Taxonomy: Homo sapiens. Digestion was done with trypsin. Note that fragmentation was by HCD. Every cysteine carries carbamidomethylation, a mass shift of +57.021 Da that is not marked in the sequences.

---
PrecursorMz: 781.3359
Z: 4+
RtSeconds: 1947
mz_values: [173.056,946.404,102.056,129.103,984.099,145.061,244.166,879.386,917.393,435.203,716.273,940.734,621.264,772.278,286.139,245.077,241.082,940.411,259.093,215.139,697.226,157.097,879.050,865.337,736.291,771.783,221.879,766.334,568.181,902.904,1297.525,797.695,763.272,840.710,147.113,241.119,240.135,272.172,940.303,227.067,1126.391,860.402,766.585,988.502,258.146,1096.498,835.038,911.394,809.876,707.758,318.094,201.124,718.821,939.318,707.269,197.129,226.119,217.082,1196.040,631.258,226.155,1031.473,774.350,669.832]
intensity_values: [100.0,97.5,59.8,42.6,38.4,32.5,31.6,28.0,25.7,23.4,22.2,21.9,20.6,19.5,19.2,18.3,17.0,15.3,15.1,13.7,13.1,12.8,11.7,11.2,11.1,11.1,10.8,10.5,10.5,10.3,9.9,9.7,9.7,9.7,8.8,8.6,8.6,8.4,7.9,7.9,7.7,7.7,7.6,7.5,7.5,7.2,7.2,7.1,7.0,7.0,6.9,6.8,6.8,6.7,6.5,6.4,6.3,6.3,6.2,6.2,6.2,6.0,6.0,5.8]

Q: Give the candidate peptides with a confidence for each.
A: [Carbamyl]-EISDDEAEEEKGEKEEEDKDDEEKPK, 99%

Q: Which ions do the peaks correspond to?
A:
ion	m/z
y1	147.113
y2	244.166
y7	860.402
y8	988.502
y13^2	809.876
y15^2	902.904
y17^2	1031.473
y20^2	1196.040
y20^3	797.695
y21^3	840.710
y22^3	879.050
y23^3	917.393
y24^3	946.404
y25^3	984.099
b1	173.056
b2	286.139
y1-H2O	129.103
y2-H2O	226.155
a1	145.061
a2	258.146
IS internal	201.124
DE-CO internal	217.082
DE-H2O internal	227.067
EE-H2O internal	241.082
DE internal	245.077
EE internal	259.093
SDD internal	318.094
immonium E	102.056
y22^3 M+1	879.386